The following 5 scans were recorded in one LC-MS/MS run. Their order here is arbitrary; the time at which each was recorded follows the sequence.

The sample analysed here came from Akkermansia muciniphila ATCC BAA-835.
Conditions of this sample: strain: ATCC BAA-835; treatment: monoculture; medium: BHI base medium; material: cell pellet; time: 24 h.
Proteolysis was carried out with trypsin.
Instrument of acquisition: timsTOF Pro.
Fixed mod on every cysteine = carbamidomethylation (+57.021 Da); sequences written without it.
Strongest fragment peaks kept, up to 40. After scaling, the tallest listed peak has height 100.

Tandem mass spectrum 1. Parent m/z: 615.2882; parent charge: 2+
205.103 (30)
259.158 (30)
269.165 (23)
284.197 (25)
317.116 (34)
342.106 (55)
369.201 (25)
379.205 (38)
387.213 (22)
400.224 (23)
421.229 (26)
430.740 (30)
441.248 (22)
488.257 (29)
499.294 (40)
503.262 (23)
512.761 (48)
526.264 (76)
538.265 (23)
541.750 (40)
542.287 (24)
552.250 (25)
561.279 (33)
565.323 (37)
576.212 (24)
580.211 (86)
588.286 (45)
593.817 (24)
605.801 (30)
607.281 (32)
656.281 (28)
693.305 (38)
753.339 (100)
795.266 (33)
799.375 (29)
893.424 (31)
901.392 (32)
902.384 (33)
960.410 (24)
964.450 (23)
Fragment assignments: y2 = 342.106 | internal GLAH = 379.205 | b5 = 400.224 | b10²⁺ = 526.264 | y4 = 580.211 | y5 = 693.305 | y7 = 901.392
ID: SAGLAHLTHYC
Probability: 0.98
Other candidates: none close
RT (min): 12.1

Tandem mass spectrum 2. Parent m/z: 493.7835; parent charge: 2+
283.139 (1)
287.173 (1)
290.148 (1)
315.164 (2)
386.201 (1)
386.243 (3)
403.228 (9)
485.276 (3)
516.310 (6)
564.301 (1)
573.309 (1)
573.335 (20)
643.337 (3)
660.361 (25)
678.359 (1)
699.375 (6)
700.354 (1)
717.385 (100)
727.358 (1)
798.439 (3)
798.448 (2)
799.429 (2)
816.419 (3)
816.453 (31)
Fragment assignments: y5²⁺ = 287.173 | y2 = 290.148 | internal GSGL = 315.164 | y3-NH3 = 386.201 | y3 = 403.228 | parent-NH3²⁺ = 485.276 | y4 = 516.310 | y5 = 573.335 | y6-NH3 = 643.337 | y6 = 660.361 | y7-H2O = 699.375 | y7-NH3 = 700.354 | y7 = 717.385 | y8-H2O = 798.448 | y8-NH3 = 799.429 | y8 = 816.453
ID: GLVGSGLLDR
Probability: 0.99
Other candidates: none close
RT (min): 20.0

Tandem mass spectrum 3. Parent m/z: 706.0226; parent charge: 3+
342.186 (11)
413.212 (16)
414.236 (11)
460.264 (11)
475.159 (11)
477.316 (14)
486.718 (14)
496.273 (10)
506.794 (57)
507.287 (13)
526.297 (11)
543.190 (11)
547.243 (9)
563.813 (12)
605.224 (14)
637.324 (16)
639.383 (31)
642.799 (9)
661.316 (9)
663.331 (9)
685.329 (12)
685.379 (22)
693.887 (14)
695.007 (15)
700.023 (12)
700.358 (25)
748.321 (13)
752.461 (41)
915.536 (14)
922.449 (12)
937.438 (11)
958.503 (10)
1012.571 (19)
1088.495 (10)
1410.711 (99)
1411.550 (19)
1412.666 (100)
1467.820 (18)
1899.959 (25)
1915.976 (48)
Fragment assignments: y3 = 413.212 | internal ILIH = 477.316 | y8²⁺ = 506.794 | y4 = 526.297 | y9²⁺ = 563.813 | y5 = 639.383 | parent-H2O³⁺ = 700.023 | parent-NH3³⁺ = 700.358 | b7 = 748.321 | y6 = 752.461 | y7 = 915.536 | y16²⁺ = 958.503 | y8 = 1012.571 | y12 = 1467.820 | y16 = 1915.976
ID: AETM[Oxidation]EAVLENPYILIHEK
Probability: 0.99
Other candidates: none close
RT (min): 19.8

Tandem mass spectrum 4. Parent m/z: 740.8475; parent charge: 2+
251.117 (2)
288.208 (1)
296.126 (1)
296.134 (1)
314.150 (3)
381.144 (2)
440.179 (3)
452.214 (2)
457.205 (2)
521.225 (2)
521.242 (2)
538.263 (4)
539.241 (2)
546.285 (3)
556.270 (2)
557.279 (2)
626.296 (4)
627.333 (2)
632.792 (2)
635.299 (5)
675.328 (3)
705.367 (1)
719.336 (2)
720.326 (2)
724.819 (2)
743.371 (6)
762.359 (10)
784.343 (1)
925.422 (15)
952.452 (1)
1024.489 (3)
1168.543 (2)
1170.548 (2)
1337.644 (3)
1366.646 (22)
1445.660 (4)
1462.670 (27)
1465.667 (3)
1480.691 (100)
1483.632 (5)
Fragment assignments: b3-NH3 = 296.126 | b5-NH3 = 440.179 | b5 = 457.205 | b6-H2O = 538.263 | b6-NH3 = 539.241 | y4 = 546.285 | b6 = 556.270 | y11-H2O²⁺ = 626.296 | y11²⁺ = 635.299 | y5 = 675.328 | b7 = 719.336 | y6 = 762.359 | y7 = 925.422 | y8 = 1024.489 | y10 = 1168.543 | y12 = 1366.646 | parent = 1480.691
ID: NPTGSVYSEEELR
Probability: 0.99
Other candidates: none close
RT (min): 12.3

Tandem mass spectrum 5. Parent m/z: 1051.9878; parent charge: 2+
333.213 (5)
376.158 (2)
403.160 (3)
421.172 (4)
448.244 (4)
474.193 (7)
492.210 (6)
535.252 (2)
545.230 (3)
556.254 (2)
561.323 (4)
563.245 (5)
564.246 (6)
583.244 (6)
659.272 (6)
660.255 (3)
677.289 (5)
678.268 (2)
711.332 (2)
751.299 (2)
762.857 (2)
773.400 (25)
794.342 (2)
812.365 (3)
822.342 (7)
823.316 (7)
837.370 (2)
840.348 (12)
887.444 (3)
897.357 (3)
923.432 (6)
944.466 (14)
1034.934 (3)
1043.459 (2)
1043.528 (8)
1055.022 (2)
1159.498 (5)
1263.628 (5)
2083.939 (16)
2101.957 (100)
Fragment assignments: y3 = 333.213 | b3-H2O = 403.160 | b3 = 421.172 | y4 = 448.244 | b4-H2O = 474.193 | b4 = 492.210 | a5 = 535.252 | b5-H2O = 545.230 | y5 = 561.323 | b5 = 563.245 | b6-H2O = 659.272 | b6-NH3 = 660.255 | b6 = 677.289 | y7 = 773.400 | b7-H2O = 822.342 | b7-NH3 = 823.316 | b7 = 840.348 | y8 = 887.444 | b8 = 897.357 | y17²⁺ = 923.432 | y9 = 944.466 | parent-NH3²⁺ = 1043.459 | y10 = 1043.528 | b10 = 1159.498 | y12 = 1263.628
ID: EQYAANYGYVGNPDLDVSK
Probability: 0.99
Other candidates: none close
RT (min): 15.8